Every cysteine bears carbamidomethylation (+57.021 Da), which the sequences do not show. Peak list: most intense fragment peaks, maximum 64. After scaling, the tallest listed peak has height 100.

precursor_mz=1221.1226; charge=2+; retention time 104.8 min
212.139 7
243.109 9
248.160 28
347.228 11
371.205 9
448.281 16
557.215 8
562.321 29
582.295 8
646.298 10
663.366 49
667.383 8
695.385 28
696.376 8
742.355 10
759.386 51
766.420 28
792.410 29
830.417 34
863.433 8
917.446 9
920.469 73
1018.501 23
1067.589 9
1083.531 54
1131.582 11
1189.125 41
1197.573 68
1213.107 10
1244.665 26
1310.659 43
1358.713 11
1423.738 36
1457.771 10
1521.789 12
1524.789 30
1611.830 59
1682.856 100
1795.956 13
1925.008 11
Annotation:
243.109 → internal NQ
248.160 → y_2
347.228 → y_3
371.205 → b_3
448.281 → y_4
562.321 → y_5
582.295 → b_5-CH4SO
646.298 → b_5
663.366 → y_6
695.385 → b_6-CH4SO
742.355 → b_6-NH3
759.386 → b_6
766.420 → b_7-CH4SO
792.410 → y_7
830.417 → b_7
917.446 → b_8
920.469 → y_9
1018.501 → b_9
1067.589 → b_10-CH4SO
1083.531 → y_10
1131.582 → b_10
1189.125 → precursor-CH4SO²⁺
1197.573 → y_11
1244.665 → b_11
1310.659 → y_12
1358.713 → b_12
1423.738 → y_13
1457.771 → b_13-CH4SO
1521.789 → b_13
1524.789 → y_14
1611.830 → y_15
1682.856 → y_16
1795.956 → y_17
Sequence: KNQM[Oxidation]QIASTLLNYGAETNTVTK (99%)
Formula: C103H173N29O37S | Bonds covered: 16 of 21 | Protein match: Ankyrin-2 (Ank2, Q8C8R3) | Position in protein: 639-660 | Precursor neutral mass: 2440.231 Da | Order not fixed by the main ion series: K1-Q3, M4-Q5, G14-A15, T21-K22

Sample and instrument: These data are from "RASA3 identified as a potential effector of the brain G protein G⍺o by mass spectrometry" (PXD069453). Origin (species): Mus musculus. Sample details: material: whole brain lysate immunoprecipitate; treatment: control IgG IP; extract: gel plug in-gel tryptic digest. The enzyme used for digestion was trypsin. The data come from Q Exactive Plus.